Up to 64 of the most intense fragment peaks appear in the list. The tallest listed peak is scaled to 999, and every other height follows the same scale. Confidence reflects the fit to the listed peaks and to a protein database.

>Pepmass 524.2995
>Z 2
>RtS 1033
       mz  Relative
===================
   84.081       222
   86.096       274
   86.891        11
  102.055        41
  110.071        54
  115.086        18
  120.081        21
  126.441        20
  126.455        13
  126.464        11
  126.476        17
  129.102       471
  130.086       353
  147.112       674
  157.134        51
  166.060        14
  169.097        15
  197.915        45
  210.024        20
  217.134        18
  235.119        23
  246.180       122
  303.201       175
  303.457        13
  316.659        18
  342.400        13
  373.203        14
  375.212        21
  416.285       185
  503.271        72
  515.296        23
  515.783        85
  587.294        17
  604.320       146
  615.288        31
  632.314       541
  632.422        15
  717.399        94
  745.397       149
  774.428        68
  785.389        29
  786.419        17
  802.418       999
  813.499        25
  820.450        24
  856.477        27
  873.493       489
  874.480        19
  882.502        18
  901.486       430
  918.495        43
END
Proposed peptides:
1) RAFQELGVK, probability 99%
Modified residues: none
Elemental formula: C47H78N14O13
Intensity explained: 91%
Bond coverage: 7 of 8
Residues the ladder does not order: R1-A2
Interpreted peaks: K-NH3 immonium (84.08), L/I immonium (86.10), E immonium (102.06), F immonium (120.08), y1-H2O (129.10), y1-NH3 (130.09), y1 (147.11), y2 (246.18), y3 (303.20), b5^2 (316.66), b6^2 (373.20), b3 (375.21), y4 (416.29), b4 (503.27), precursor-H2O^2 (515.30), precursor-NH3^2 (515.78), a5 (604.32), b5-NH3 (615.29), b5 (632.31), a6 (717.40), b6 (745.40), a7 (774.43), b7-NH3 (785.39), b7 (802.42), y7 (820.45), a8 (873.49), b8 (901.49)

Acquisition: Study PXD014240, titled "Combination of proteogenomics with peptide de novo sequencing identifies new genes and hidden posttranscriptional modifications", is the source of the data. organism=Sordaria macrospora. Experimental condition: strain: R19027 (wild type); genotype: wild type; genome: PRJNA391581; material: mycelium; time: 7 days; medium: BMM liquid medium; method: trypsin digestion, pH 8. Peptides were produced with trypsin as the protease.